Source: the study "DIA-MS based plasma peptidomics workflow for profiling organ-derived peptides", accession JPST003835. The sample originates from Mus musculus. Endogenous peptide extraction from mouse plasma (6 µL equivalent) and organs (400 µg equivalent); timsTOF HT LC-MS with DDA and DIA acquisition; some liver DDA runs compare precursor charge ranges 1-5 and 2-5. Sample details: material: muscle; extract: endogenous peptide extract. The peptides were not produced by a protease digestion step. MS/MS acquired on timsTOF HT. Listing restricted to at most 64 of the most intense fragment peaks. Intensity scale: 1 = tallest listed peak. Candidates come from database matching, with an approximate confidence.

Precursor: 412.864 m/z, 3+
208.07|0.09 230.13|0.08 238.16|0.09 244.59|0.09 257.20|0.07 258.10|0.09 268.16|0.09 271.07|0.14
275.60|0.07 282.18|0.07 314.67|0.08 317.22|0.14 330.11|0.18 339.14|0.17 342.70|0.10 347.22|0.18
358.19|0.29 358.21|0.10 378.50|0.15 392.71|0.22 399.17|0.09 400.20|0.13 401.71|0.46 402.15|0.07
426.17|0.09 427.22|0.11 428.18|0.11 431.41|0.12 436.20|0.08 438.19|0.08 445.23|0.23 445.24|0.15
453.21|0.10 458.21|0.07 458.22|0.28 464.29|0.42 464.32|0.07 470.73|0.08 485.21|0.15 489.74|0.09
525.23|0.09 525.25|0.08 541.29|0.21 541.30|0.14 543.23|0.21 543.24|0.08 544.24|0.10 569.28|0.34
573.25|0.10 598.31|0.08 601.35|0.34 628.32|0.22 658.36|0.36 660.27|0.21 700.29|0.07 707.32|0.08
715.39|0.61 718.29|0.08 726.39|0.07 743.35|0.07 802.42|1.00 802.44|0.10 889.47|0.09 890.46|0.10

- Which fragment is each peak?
  y3 (317.22) | y4 (464.29) | y5 (601.35) | y6 (658.36) | y7 (715.39) | y7^2 (358.19) | y8 (802.42) | y8^2 (401.71) | y9^2 (445.23) | y8-H2O^2 (392.71) | b3-H2O (330.11) | internal SGGH (339.14) | internal GGHF (399.17)

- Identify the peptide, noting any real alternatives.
  EMSSSGGHFGLK
P(correct): 99%

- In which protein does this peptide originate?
  Seminal vesicle secretory protein 5 (Svs5, P30933), residues 88 to 99.

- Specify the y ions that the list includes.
  y3, y4, y5, y6, y7, y8 and y9.

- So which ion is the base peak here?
  It is y8 at m/z 802.42: the last 8 residues (SGGHFGLK), charge 1+.